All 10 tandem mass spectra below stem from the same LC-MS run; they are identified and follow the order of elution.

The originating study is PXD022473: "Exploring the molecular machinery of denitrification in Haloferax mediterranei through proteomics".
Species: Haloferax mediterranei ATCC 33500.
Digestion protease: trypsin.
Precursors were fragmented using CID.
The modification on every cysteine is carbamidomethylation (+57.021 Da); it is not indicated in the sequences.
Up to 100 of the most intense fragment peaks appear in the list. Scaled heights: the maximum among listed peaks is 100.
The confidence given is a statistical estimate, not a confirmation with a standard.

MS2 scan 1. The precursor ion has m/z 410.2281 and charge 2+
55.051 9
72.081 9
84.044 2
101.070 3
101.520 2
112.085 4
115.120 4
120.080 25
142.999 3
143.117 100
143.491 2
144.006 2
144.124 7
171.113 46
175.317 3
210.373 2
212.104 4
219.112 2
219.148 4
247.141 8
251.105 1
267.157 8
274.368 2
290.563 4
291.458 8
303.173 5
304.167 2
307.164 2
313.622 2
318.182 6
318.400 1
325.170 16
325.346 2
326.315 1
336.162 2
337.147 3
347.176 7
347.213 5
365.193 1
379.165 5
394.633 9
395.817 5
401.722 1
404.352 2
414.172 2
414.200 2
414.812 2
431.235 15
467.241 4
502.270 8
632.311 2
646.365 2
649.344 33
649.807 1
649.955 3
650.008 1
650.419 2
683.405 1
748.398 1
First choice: AVFAQQR (confidence 98%)
Peaks accounted for: 303.17 y2, 431.24 y3, 502.27 y4, 649.34 y5, 325.17 y5²⁺, 748.40 y6, 171.11 b2, 318.18 b3, 632.31 y5-NH3, 143.12 a2, 401.72 parent-NH3²⁺, 219.11 int FA, 219.15 int VF-CO, 247.14 int VF, 72.08 V immonium, 84.04 Q-NH3 immonium, 101.07 Q immonium, 112.09 R-NH3 immonium, 120.08 F immonium

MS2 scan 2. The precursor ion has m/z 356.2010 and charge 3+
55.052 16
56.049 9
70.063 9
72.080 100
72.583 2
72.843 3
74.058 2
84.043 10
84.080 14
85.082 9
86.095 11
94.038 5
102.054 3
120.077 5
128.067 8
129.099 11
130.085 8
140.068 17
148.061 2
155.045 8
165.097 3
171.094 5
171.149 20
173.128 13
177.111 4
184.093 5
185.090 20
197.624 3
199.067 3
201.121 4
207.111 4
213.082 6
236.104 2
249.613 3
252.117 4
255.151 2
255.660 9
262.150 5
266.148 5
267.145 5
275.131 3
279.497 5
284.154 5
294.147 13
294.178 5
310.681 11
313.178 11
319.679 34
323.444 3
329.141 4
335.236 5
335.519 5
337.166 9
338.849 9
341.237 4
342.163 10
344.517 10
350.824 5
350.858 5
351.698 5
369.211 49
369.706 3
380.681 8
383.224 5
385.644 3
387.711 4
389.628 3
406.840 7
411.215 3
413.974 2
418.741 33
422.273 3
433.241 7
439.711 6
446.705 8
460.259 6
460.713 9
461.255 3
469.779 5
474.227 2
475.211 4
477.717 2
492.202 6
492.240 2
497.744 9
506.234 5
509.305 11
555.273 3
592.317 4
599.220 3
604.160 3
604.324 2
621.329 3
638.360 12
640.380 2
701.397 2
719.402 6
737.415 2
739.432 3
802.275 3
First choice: ETVVESFKK (confidence 90%)
Peaks accounted for: 422.27 y3, 509.31 y4, 319.68 y5²⁺, 737.42 y6, 369.21 y6²⁺, 418.74 y7²⁺, 279.50 y7³⁺, 130.09 y1-NH3, 719.40 y6-H2O, 460.26 y8-H2O²⁺, 102.05 a1, 492.24 int ESFK, 72.08 V immonium, 84.04 E-H2O immonium, 84.08 K-NH3 immonium

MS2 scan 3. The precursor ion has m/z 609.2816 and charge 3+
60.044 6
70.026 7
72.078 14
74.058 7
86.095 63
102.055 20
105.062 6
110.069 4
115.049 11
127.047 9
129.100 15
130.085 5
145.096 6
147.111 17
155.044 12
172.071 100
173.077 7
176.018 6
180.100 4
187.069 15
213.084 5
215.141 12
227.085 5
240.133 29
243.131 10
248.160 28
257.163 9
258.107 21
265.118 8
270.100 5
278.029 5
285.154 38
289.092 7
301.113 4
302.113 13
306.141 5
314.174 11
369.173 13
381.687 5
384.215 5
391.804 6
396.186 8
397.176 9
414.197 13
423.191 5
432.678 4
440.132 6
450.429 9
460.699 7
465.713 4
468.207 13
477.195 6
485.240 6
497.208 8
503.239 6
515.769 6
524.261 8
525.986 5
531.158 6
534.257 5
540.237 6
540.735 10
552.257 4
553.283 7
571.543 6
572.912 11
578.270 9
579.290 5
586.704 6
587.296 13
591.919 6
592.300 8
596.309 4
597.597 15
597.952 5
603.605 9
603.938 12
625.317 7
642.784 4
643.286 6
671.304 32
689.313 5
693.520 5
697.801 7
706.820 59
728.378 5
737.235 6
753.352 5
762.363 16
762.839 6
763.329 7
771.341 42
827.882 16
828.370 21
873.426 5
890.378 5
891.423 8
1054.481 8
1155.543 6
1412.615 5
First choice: GNLEAGETYEHTFETK (confidence 99%)
Peaks accounted for: 147.11 y1, 248.16 y2, 625.32 y5, 762.36 y6, 381.69 y6²⁺, 891.42 y7, 1054.48 y8, 1155.54 y9, 578.27 y9²⁺, 642.78 y10²⁺, 1412.62 y12, 706.82 y12²⁺, 771.34 y13²⁺, 827.88 y14²⁺, 552.26 y14³⁺, 172.07 b2, 285.15 b3, 414.20 b4, 485.24 b5, 671.30 b7, 129.10 y1-H2O, 130.09 y1-NH3, 180.10 y3-H2O²⁺, 873.43 y7-H2O, 762.84 y13-NH3²⁺, 155.04 b2-NH3, 396.19 b4-H2O, 397.18 b4-NH3, 468.21 b5-NH3, 257.16 a3, 603.61 parent-NH3³⁺, 187.07 int GE, 215.14 int LE-CO, 243.13 int LE, 258.11 int EAG, 265.12 int TY, 86.10 L/I immonium, 102.06 E immonium, 110.07 H immonium, 603.94 parent-NH3³⁺ 13C, 643.29 y10²⁺ 13C

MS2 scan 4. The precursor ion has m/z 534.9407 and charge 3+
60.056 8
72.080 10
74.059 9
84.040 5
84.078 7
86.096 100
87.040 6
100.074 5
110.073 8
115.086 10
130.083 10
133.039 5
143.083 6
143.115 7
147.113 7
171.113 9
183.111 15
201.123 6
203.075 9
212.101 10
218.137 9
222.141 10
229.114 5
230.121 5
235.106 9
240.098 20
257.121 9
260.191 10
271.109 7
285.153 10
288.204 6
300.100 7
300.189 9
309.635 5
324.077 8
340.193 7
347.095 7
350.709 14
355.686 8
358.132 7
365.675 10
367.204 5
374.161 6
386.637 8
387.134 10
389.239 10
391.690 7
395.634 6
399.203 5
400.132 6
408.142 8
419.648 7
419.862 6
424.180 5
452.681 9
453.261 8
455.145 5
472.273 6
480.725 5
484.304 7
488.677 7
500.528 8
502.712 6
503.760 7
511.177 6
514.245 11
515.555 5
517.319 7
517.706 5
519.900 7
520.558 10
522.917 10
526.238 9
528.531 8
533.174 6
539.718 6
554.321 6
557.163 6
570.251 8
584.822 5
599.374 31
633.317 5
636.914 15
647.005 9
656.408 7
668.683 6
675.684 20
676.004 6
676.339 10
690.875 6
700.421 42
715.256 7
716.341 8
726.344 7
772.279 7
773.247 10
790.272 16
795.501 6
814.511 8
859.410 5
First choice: EQCSNNGITPLELK (confidence 90%)
Peaks accounted for: 147.11 y1, 389.24 y3, 599.37 y5, 300.19 y5²⁺, 700.42 y6, 350.71 y6²⁺, 790.27 b7, 484.30 y4-H2O, 795.50 y7-H2O, 584.82 y11-NH3²⁺, 240.10 b2-H2O, 400.13 b3-H2O, 715.26 b6-H2O, 772.28 b7-H2O, 773.25 b7-NH3, 285.15 int NGI, 74.06 T immonium, 86.10 L/I immonium

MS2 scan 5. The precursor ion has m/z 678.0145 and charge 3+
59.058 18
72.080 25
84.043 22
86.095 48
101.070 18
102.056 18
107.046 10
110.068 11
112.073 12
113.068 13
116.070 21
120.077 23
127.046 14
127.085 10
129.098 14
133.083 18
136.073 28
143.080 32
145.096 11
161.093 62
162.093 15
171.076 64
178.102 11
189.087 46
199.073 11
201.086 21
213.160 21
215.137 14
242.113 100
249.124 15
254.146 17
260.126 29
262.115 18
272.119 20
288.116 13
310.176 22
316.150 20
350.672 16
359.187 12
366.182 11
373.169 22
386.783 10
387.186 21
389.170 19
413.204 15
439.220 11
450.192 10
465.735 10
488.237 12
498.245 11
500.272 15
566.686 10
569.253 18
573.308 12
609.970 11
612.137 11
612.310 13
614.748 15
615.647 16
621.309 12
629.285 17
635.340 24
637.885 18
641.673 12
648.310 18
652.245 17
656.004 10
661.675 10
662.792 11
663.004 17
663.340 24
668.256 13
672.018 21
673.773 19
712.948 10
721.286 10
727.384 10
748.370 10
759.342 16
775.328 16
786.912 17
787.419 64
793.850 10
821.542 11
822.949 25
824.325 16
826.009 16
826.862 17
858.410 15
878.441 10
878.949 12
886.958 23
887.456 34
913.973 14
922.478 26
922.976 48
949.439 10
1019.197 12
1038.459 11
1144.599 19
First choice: STAEATDVIASLTHPVEYK (confidence 90%)
Peaks accounted for: 310.18 y2, 439.22 y3, 635.34 y5, 1144.60 y10, 786.91 y14²⁺, 886.96 y16²⁺, 922.48 y17²⁺, 189.09 b2, 260.13 b3, 389.17 b4, 727.38 y13-H2O²⁺, 878.44 y16-NH3²⁺, 913.97 y17-NH3²⁺, 171.08 b2-H2O, 242.11 b3-H2O, 161.09 a2, 672.02 parent-H2O³⁺, 316.15 int TDV, 373.17 int TAEA, 387.19 int ATDV, 72.08 V immonium, 86.10 L/I immonium, 102.06 E immonium, 136.07 Y immonium, 878.95 y16-NH3²⁺ 13C, 887.46 y16²⁺ 13C, 922.98 y17²⁺ 13C

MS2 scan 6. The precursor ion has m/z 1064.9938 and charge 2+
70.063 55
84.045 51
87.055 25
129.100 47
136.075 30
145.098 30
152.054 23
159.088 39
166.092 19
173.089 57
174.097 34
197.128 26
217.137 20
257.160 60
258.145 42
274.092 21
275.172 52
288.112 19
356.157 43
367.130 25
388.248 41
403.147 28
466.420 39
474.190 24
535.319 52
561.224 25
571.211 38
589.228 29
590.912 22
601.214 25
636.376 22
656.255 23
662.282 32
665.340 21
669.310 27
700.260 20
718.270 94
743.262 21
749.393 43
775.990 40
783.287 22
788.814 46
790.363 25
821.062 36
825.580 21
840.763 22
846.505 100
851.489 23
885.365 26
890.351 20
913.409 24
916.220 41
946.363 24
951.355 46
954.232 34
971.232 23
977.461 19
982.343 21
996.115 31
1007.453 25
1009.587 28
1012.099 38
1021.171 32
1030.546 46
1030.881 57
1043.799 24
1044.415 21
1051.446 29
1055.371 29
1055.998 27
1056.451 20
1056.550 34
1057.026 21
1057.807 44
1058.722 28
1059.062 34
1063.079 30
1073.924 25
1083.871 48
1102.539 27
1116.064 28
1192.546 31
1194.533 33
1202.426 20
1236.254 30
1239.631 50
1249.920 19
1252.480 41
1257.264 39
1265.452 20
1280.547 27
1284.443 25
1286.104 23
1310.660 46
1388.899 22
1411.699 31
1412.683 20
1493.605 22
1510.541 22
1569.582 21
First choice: TADDWETADDYPLTFIQK (confidence 99%)
Peaks accounted for: 275.17 y2, 388.25 y3, 535.32 y4, 636.38 y5, 846.51 y7, 1009.59 y8, 1239.63 y10, 1310.66 y11, 1411.70 y12, 173.09 b2, 403.15 b4, 589.23 b5, 718.27 b6, 890.35 b8, 1493.61 b13, 257.16 y2-H2O, 258.15 y2-NH3, 571.21 b5-H2O, 700.26 b6-H2O, 1265.45 b11-H2O, 145.10 a2, 1056.00 parent-H2O²⁺, 70.06 P immonium, 84.05 E-H2O immonium, 136.08 Y immonium

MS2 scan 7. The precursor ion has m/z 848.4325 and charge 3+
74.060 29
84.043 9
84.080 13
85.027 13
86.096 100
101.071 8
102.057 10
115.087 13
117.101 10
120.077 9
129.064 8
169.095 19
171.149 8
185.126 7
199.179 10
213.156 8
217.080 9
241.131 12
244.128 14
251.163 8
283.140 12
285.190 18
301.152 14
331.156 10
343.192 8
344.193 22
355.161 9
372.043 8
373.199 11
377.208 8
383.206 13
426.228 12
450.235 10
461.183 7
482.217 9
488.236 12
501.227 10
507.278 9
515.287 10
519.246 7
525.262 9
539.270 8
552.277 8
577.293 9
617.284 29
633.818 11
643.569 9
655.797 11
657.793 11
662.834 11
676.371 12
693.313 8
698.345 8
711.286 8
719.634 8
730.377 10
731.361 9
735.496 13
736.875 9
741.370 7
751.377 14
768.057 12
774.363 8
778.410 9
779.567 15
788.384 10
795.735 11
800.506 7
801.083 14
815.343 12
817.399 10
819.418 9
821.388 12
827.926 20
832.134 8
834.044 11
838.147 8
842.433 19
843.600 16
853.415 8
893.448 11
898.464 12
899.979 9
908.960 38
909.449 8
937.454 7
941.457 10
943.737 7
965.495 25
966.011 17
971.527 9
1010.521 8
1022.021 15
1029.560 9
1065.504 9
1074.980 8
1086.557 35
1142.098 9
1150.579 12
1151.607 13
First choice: AATGAELLYDTLHGTVLSLPDETR (confidence 90%)
Peaks accounted for: 617.28 y5, 730.38 y6, 817.40 y7, 1029.56 y9, 515.29 y9²⁺, 662.83 y12²⁺, 908.96 y16²⁺, 965.50 y17²⁺, 1086.56 y19²⁺, 1150.58 y21²⁺, 244.13 b3, 301.15 b4, 501.23 b6, 1142.10 y21-NH3²⁺, 283.14 b4-H2O, 698.35 b14-H2O²⁺, 898.46 b18-H2O²⁺, 115.09 a2, 842.43 parent-H2O³⁺, 74.06 T immonium, 84.04 E-H2O immonium, 86.10 L/I immonium

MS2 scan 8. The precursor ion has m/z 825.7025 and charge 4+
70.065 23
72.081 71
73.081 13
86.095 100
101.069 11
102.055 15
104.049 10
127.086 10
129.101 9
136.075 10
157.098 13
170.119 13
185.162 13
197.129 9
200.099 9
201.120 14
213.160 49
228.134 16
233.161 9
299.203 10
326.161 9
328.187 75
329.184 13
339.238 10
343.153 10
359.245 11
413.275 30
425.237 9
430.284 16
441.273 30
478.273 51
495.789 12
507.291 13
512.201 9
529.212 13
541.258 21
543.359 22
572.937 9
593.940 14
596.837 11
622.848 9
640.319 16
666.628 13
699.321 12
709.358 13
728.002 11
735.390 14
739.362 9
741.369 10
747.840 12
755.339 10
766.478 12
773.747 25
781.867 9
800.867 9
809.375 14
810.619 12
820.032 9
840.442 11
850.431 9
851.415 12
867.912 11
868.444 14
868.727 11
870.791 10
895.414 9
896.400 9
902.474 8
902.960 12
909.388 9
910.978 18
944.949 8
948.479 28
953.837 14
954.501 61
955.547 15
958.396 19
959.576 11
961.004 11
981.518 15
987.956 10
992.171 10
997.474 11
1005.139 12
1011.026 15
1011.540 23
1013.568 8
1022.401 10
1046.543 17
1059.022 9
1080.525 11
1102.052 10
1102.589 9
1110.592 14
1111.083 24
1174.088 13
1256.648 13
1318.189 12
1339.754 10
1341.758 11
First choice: VLDIPESNLVQATVESQHVDLGPSLDLAALR (confidence 90%)
Peaks accounted for: 359.25 y3, 430.28 y4, 543.36 y5, 955.55 y9, 478.27 y9²⁺, 1339.75 y13, 910.98 y17²⁺, 1011.03 y19²⁺, 1046.54 y20²⁺, 1110.59 y21²⁺, 773.75 y22³⁺, 953.84 y27³⁺, 213.16 b2, 328.19 b3, 441.27 b4, 868.44 b8, 981.52 b9, 902.47 y17-NH3²⁺, 1102.05 y21-NH3²⁺, 850.43 b8-H2O, 851.42 b8-NH3, 1256.65 b24-NH3²⁺, 185.16 a2, 413.28 a4, 840.44 a8, 228.13 int NL, 541.26 int PESNL, 70.07 P immonium, 72.08 V immonium, 86.10 L/I immonium, 102.06 E immonium

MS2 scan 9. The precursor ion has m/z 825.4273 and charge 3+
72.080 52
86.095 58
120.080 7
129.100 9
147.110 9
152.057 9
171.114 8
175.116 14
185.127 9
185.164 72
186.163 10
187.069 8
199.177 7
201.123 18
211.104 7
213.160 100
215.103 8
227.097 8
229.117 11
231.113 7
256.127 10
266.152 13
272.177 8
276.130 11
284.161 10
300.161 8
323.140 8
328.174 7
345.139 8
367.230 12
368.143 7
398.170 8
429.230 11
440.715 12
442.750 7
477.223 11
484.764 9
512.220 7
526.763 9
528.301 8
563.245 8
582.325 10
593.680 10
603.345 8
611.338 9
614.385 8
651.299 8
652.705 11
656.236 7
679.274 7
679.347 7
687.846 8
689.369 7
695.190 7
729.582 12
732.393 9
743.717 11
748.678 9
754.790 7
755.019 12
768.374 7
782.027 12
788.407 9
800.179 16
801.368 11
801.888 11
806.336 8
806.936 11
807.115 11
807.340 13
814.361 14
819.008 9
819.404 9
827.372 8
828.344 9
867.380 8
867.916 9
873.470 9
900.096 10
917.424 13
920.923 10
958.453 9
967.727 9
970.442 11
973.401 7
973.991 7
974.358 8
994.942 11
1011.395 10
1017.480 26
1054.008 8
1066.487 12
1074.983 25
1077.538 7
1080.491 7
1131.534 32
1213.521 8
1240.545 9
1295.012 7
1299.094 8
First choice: LVLDSLTMFQLFFDDEKEQR (confidence 90%)
Peaks accounted for: 175.12 y1, 689.37 y5, 1066.49 y8, 1213.52 y9, 801.37 y12²⁺, 917.42 y14²⁺, 1017.48 y16²⁺, 1074.98 y17²⁺, 1131.53 y18²⁺, 213.16 b2, 528.30 b5, 873.47 b8, 1077.54 b18-H2O²⁺, 185.16 a2, 819.40 parent-H2O³⁺, 429.23 int LDSL, 72.08 V immonium, 86.10 L/I immonium, 120.08 F immonium

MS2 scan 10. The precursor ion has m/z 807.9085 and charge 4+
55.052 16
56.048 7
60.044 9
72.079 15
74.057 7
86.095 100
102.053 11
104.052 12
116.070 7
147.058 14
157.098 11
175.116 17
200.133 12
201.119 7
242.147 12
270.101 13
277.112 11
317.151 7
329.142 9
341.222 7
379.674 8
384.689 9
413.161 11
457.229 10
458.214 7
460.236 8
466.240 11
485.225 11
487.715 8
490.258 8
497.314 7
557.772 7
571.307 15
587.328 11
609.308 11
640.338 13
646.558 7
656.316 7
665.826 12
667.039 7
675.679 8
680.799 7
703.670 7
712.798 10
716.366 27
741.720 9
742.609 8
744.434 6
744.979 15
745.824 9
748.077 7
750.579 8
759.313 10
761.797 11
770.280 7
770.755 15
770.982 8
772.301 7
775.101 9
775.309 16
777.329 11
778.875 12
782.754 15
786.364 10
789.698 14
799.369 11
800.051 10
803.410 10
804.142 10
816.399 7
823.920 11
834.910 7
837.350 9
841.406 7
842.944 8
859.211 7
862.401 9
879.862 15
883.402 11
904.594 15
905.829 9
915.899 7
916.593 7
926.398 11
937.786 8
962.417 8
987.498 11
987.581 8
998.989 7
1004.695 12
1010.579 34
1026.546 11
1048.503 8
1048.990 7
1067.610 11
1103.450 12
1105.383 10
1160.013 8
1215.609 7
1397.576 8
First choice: LAGTNAEEGMEILNTELVQVEGTLENAVQR (confidence 90%)
Peaks accounted for: 175.12 y1, 587.33 y5, 716.37 y6, 987.50 y9, 1215.61 y11, 842.94 y15²⁺, 242.15 b3, 457.23 b5, 786.36 b8, 1103.45 b11, 803.41 parent-H2O⁴⁺, 72.08 V immonium, 86.10 L/I immonium, 102.05 E immonium, 104.05 M immonium